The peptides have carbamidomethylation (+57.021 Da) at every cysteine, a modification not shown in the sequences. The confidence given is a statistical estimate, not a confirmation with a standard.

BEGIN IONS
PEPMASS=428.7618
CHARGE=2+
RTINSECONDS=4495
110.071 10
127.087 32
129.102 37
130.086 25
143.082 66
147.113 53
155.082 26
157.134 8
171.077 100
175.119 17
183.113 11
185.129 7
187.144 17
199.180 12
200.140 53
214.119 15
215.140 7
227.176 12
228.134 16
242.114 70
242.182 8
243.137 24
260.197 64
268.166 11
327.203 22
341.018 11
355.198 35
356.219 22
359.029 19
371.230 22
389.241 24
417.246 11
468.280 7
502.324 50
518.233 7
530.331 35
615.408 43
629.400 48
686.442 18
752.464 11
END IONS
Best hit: (+26)-SGAIIELK [strong, 85%]
Modified residues: an acetaldehyde adduct on the N-terminus
Calculated mass: 855.5066 Da
Mass error: +2.9 ppm
Explained intensity: 65%
Bonds covered: 6 of 7
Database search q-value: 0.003
Order not shown by the fragments: S1-G2
Ion assignments: 129.102 (y1-H2O), 130.086 (y1-NH3), 143.082 (a2), 147.113 (y1), 157.134 (AI-CO internal), 171.077 (b2), 185.129 (AI internal), 199.180 (II-CO internal), 214.119 (a3), 227.176 (II internal), 242.114 (b3), 260.197 (y2), 327.203 (a4), 355.198 (b4), 356.219 (IIE internal), 371.230 (y3-H2O), 389.241 (y3), 468.280 (b5), 502.324 (y4), 615.408 (y5), 686.442 (y6)

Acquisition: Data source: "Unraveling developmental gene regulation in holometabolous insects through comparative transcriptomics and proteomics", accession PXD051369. The biological source of the sample is Bombyx mori. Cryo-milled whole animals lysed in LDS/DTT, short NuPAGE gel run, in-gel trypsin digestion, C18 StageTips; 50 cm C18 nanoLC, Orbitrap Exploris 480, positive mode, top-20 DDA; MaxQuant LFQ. The enzyme used for digestion was trypsin. Fragmentation was carried out by HCD, with Orbitrap Exploris 480 as the instrument.